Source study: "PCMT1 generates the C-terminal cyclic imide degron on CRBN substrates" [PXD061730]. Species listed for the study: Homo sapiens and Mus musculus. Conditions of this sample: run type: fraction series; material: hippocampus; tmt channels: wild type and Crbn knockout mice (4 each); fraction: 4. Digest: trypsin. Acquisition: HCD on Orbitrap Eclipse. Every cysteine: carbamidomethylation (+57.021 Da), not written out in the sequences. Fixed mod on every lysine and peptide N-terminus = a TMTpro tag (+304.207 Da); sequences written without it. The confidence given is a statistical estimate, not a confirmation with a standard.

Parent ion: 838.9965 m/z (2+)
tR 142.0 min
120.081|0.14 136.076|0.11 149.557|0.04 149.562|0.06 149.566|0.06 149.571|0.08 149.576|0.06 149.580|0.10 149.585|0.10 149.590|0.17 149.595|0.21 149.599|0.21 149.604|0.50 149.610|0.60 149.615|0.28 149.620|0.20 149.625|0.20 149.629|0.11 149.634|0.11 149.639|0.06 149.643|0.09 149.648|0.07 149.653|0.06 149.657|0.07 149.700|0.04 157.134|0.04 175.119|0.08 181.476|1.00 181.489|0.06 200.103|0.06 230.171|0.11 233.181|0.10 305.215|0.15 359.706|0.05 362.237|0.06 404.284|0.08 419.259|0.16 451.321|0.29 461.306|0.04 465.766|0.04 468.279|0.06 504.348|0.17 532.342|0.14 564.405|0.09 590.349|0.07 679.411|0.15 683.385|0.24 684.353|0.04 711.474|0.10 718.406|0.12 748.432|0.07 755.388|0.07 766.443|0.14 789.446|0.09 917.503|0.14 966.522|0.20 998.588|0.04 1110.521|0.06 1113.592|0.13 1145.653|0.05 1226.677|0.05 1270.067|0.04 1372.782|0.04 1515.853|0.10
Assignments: y1 = 451.321 | y2 = 564.405 | y3 = 711.474 | y6 = 998.588 | y7 = 1145.653 | b1 = 362.237 | b2 = 419.259 | b3 = 532.342 | b4 = 679.411 | b5 = 766.443 | b7 = 966.522 | b8 = 1113.592 | b9 = 1226.677 | b5-H2O = 748.432 | a3 = 504.348 | imm F = 120.081 | tag ion = 305.215
Best candidate: GGIFSAEFLK
Confidence: high, 99%
Mods: only the fixed ones
Monoisotopic mass: 1675.9794 Da
Intensity explained: 25%
Bond coverage: 8 of 9
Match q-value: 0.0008
Order not fixed by the main ion series: A6-E7